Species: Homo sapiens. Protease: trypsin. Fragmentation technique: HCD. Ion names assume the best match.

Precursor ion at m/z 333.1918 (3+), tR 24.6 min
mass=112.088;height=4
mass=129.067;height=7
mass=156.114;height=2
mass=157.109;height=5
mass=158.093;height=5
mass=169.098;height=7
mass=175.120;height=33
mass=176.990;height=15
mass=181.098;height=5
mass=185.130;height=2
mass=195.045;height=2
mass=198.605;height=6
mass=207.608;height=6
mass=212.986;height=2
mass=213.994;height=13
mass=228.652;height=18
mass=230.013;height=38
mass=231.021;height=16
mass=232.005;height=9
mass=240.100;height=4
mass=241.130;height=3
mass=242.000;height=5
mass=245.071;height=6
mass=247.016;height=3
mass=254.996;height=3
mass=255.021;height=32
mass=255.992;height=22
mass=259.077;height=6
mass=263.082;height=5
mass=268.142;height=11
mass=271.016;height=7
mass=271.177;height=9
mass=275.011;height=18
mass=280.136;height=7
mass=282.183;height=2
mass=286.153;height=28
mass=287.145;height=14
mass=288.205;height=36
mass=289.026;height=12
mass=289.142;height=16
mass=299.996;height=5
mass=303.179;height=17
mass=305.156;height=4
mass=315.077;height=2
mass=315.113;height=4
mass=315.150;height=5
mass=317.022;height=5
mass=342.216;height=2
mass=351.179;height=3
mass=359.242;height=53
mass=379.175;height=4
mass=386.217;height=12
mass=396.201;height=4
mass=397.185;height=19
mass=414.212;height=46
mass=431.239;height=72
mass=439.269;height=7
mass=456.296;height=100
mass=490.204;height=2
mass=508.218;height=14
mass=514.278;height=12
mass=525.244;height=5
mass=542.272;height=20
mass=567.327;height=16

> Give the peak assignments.
175.120 y1 +R
288.205 y2 +L
359.242 y3 +A
456.296 y4 +P
228.652 y4^2
286.153 b2 +RE
414.212 b3 +Q
207.608 b3^2
542.272 b4 +Q
157.109 y1-H2O
158.093 y1-NH3
271.177 y2-NH3
342.216 y3-NH3
439.269 y4-NH3
567.327 y5-NH3
268.142 b2-H2O
396.201 b3-H2O
397.185 b3-NH3
198.605 b3-H2O^2
525.244 b4-NH3
386.217 a3
514.278 a4
169.098 internal-PA
185.130 internal-AL
282.183 internal-PAL
112.088 imm. R-NH3

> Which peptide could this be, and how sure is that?
1. REQQPALR, 0.99